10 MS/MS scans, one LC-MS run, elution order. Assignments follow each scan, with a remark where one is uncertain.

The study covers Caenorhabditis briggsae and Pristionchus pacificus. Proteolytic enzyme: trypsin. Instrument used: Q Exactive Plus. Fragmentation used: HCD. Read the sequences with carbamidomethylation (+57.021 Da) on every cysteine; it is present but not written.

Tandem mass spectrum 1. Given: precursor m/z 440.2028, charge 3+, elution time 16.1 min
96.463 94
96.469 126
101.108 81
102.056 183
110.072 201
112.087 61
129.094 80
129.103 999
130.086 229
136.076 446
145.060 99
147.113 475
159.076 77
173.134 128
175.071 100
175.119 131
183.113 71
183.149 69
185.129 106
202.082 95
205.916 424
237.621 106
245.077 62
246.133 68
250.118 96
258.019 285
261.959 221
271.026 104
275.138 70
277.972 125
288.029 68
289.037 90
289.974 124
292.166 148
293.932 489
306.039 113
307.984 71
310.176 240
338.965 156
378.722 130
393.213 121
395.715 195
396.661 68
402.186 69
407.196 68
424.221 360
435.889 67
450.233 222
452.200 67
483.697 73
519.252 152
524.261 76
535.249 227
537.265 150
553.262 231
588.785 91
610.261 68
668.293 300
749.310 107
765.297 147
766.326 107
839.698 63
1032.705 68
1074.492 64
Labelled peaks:
- y(1)-H2O, 129.103
- y(1), 147.113
- immonium Y, 136.076
- y(3), 424.221
- y(5), 668.293
- y(2), 310.176
- y(4), 553.262
- y(1)-NH3, 130.086
- y(4)-H2O, 535.249
- b(4), 450.233
- immonium E, 102.056
- b(5)-H2O, 519.252
- b(5), 537.265
- b(2), 292.166
- y(6)-NH3, 765.297
- b(3), 393.213
- b(7)-NH3, 749.310
- b(7), 766.326
- a(1), 101.108
- b(2)-NH3, 275.138
- y(3)-NH3, 407.196
ID: KYTGSNDENYK 0.99
Modifications: none
Mass error: +2.2 ppm
Intensity explained: 50%
Source protein: isocitrate dehydrogenase (NADP(+)) (WBGene00118289, A0A2A6D055)
Precursor neutral mass: 1317.587 Da
Order taken from the database: K1-Y2

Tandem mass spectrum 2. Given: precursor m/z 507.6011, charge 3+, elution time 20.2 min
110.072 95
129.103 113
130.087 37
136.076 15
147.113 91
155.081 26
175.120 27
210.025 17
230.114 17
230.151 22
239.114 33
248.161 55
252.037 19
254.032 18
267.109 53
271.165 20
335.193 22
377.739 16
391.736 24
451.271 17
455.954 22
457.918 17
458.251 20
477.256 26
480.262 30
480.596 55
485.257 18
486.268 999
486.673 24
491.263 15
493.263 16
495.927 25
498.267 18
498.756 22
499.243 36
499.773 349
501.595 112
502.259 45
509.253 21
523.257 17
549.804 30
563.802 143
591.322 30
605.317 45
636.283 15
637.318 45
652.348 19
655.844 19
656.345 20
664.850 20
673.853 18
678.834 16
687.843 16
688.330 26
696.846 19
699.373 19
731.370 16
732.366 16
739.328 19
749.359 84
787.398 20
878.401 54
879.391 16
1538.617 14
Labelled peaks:
- parent-CH4SO^3, 486.268
- b(8)^2, 499.773
- b(9)^2, 563.802
- y(1)-H2O, 129.103
- parent-H2O^3, 501.595
- y(1), 147.113
- y(2), 248.161
- b(10)^2, 637.318
- y(1)-NH3, 130.087
- b(6)^2, 391.736
- b(5)^2, 335.193
- y(2)-H2O, 230.151
- b(4)^2, 271.165
- b(5)-NH3, 652.348
- y(6), 739.328
- y(4), 523.257
- b(11)^2, 687.843
- b(11)-H2O^2, 678.834
- b(8)-NH3^2, 491.263
ID: RRVEQLTDQM(ox)TK 0.95
Modifications: oxidation on M10
Mass error: +2.5 ppm
Intensity explained: 63%
Source protein: Eukaryotic initiation factor 4A (WBGene00089797, A0A454XQC8)
Precursor neutral mass: 1519.781 Da
Order taken from the database: R1-E4, T7-D8

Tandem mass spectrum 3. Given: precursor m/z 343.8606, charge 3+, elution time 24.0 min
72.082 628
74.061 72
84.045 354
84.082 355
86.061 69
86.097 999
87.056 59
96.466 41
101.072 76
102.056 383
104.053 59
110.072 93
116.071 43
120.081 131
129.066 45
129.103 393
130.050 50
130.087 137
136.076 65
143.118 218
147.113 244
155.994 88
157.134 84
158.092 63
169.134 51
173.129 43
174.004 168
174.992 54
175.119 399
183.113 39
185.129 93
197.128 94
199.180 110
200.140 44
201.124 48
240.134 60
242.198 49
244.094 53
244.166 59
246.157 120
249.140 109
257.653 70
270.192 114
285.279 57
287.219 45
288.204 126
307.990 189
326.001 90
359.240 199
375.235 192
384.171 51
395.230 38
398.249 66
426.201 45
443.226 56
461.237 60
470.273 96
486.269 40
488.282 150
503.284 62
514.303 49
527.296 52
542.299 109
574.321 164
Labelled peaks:
- immonium L/I, 86.097
- immonium V, 72.082
- y(1), 175.119
- immonium E, 102.056
- immonium K-NH3, 84.082
- immonium E-H2O, 84.045
- y(3), 359.240
- y(4), 488.282
- y(2), 246.157
- b(5), 542.299
- y(4)-H2O, 470.273
- immonium Q, 101.072
- y(1)-NH3, 158.092
- b(4), 443.226
- a(5), 514.303
- b(4)-NH3, 426.201
- b(2), 200.140
- b(2)-NH3, 183.113
ID: AKDQVELAR 0.85
Modifications: none
Mass error: -1.4 ppm
Intensity explained: 49%
Source protein: non-specific serine/threonine protein kinase (WBGene00103395, A0A2A6BIK3)
Precursor neutral mass: 1028.560 Da
Order taken from the database: A1-K2, D3-Q4

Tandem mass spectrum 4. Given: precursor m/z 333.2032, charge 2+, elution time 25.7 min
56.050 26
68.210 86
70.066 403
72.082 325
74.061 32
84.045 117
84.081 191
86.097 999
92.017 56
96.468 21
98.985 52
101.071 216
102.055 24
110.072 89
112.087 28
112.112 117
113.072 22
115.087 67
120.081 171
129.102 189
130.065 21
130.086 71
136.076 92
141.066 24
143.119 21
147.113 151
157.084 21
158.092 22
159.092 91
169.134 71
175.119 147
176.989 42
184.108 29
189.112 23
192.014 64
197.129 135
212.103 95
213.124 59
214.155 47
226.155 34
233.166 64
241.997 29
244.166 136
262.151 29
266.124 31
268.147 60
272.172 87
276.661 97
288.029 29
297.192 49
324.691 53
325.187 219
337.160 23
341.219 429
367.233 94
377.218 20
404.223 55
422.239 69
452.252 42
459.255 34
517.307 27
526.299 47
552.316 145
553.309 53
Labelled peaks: none
ID: unidentified
Precursor neutral mass: 664.392 Da

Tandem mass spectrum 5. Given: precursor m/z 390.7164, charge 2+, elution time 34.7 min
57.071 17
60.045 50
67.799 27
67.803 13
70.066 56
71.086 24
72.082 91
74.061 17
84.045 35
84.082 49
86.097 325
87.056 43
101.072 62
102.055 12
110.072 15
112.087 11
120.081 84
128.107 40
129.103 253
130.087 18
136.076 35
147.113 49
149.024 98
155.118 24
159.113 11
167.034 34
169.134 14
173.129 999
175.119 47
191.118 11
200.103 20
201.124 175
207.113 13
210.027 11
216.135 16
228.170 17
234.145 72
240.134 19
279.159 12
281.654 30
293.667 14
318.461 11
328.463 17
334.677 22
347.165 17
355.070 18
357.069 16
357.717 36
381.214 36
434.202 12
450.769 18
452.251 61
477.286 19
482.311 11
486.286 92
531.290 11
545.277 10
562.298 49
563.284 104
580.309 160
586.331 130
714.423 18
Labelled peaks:
- a(2), 173.129
- immonium L/I, 86.097
- y(1)-H2O, 129.103
- b(2), 201.124
- y(5), 580.309
- y(5)-NH3, 563.284
- immonium F, 120.081
- y(2), 234.145
- immonium Q, 101.072
- y(4), 452.251
- a(1), 60.045
- y(5)-H2O, 562.298
- immonium K-NH3, 84.082
- y(1), 147.113
- y(3), 381.214
- immonium Q-NH3, 84.045
- y(5)-H2O^2, 281.654
- internal QA, 200.103
- y(1)-NH3, 130.087
- y(2)-H2O, 216.135
- internal QAFS, 434.202
ID: SIQAFSK 0.90
Modifications: none
Mass error: +0.6 ppm
Intensity explained: 69%
Source protein: Eukaryotic translation initiation factor 3 subunit H (WBGene00092356, A0A2A6CCD3)
Precursor neutral mass: 779.418 Da
Order taken from the database: S1-I2

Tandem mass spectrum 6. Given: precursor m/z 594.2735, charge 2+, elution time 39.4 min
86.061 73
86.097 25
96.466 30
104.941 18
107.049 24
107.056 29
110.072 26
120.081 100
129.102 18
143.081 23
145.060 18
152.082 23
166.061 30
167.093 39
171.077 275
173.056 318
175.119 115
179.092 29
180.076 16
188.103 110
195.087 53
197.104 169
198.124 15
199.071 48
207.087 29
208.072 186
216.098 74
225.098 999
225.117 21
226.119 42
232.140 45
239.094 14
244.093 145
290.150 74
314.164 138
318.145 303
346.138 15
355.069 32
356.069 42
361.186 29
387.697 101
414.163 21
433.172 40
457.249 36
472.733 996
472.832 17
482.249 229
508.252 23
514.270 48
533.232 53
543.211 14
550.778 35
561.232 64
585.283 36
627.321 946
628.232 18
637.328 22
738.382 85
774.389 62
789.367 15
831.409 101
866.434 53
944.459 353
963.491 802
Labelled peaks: none
ID: not identified
Precursor neutral mass: 1186.532 Da

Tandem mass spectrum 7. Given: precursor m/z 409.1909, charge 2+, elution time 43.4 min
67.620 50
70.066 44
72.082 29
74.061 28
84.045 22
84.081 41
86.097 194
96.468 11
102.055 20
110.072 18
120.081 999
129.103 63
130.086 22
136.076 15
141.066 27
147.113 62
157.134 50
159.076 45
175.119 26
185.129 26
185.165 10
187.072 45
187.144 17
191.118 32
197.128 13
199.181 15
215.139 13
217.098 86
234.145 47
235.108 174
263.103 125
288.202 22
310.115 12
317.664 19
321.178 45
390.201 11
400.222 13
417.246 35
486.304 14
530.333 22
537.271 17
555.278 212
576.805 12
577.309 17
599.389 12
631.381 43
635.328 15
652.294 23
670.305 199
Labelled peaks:
- immonium F, 120.081
- y(5), 555.278
- y(6), 670.305
- a(2), 235.108
- b(2), 263.103
- y(1)-H2O, 129.103
- y(1), 147.113
- y(2), 234.145
- y(3), 321.178
- immonium K-NH3, 84.081
- y(6)-H2O, 652.294
- y(1)-NH3, 130.086
- y(5)-H2O, 537.271
- y(4)-H2O, 390.201
ID: FDFSSSK 0.85
Modifications: none
Mass error: +2.3 ppm
Intensity explained: 66%
Precursor neutral mass: 816.367 Da
Order taken from the database: F3-S4

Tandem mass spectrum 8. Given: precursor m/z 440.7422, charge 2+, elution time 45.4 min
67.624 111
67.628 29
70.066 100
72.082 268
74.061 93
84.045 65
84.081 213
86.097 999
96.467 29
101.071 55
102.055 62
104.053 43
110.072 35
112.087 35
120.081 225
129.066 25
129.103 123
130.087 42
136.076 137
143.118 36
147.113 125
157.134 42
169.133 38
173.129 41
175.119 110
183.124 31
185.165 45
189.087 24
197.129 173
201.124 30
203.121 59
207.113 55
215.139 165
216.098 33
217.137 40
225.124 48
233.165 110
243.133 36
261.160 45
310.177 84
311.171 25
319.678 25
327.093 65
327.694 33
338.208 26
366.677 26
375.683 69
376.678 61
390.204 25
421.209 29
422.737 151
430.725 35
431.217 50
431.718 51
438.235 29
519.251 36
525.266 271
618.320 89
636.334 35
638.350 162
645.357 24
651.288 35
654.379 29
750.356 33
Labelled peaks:
- immonium L/I, 86.097
- y(4), 525.266
- immonium K-NH3, 84.081
- a(2), 215.139
- y(5), 638.350
- immonium Y, 136.076
- y(1), 147.113
- y(1)-H2O, 129.103
- y(2), 310.177
- immonium E-H2O, 84.045
- a(1), 102.055
- immonium Q, 101.071
- b(2)-H2O, 225.124
- y(1)-NH3, 130.087
- internal LS-CO, 173.129
- b(2), 243.133
- internal SQ, 216.098
- internal LS, 201.124
- y(3), 438.235
- y(3)-NH3, 421.209
- b(3)-H2O, 338.208
- y(5)^2, 319.678
ID: ELLSQYK 0.90
Modifications: none
Mass error: -0.4 ppm
Intensity explained: 51%
Precursor neutral mass: 879.470 Da
Order taken from the database: E1-L2

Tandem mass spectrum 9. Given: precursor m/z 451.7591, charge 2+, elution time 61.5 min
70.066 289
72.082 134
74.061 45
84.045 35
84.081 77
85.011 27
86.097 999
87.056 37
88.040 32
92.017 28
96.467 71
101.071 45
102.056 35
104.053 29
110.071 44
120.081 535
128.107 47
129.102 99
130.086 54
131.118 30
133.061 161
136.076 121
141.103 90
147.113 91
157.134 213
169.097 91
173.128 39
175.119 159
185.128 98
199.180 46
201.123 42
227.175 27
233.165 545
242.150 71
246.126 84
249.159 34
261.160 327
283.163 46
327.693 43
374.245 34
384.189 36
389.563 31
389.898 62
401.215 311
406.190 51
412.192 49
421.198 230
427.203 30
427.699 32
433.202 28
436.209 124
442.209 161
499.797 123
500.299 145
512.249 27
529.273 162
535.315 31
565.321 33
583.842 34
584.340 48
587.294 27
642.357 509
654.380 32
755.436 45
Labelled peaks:
- immonium L/I, 86.097
- a(2), 233.165
- immonium F, 120.081
- y(5), 642.357
- b(2), 261.160
- y(3), 401.215
- immonium P, 70.066
- y(4), 529.273
- y(1), 175.119
- internal LQ, 242.150
- internal LL-CO, 199.180
- y(6), 755.436
- immonium Q, 101.071
- y(3)-NH3, 384.189
- immonium E, 102.056
- immonium E-H2O, 84.045
- b(3), 374.245
- y(4)-NH3, 512.249
- internal LL, 227.175
ID: FLLQPER 0.70
Precursor neutral mass: 901.504 Da

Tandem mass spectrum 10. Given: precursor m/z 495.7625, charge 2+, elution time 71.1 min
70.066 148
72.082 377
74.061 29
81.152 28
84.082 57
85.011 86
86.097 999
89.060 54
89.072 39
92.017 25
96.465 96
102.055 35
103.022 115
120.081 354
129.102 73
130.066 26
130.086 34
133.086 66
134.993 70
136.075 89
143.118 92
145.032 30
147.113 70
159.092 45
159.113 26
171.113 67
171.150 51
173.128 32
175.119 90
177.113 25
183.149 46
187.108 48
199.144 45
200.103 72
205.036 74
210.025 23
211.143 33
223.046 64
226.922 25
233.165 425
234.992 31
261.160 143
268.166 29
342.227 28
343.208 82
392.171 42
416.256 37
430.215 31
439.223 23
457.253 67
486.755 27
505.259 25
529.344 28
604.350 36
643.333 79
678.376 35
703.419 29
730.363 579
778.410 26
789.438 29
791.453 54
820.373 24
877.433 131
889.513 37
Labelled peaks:
- immonium L/I, 86.097
- y(6), 730.363
- a(2), 233.165
- immonium F, 120.081
- immonium P, 70.066
- b(2), 261.160
- y(7), 877.433
- y(1), 175.119
- y(3), 343.208
- y(5), 643.333
- y(4), 457.253
- immonium W, 159.092
- y(7)-H2O^2, 430.215
- parent-H2O^2, 486.755
- y(7)^2, 439.223
ID: IFSWNPAR 0.90
Modifications: none
Mass error: +2.2 ppm
Intensity explained: 55%
Source protein: Eukaryotic translation initiation factor 3 subunit B (WBGene00112199, A0A2A6B5R1)
Precursor neutral mass: 989.510 Da
Order taken from the database: P6-A7